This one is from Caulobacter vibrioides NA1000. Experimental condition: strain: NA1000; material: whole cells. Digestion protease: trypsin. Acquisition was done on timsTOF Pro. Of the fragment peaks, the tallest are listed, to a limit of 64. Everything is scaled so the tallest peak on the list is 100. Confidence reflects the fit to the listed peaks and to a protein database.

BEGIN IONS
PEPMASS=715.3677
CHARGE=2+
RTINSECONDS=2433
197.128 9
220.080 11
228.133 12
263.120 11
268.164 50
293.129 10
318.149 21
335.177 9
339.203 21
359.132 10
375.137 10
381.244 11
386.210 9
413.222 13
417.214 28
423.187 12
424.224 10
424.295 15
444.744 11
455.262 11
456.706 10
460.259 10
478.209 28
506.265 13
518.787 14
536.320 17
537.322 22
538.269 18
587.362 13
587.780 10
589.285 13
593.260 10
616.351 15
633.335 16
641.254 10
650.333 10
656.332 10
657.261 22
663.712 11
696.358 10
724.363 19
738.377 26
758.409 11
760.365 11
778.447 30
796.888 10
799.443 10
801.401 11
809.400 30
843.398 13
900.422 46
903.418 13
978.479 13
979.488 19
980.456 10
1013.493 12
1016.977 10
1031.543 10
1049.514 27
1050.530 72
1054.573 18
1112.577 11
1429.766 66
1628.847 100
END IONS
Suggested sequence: SMVVLGYLNYDR [90%]
Modified residues: none
Theoretical neutral mass: 1428.7071 Da
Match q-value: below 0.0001
Neutral mass: 1428.721 Da
Labelled peaks: b(3) = 318.149, b(4) = 417.214, y(6) = 843.398, y(7) = 900.422, y(8) = 1013.493, y(9) = 1112.577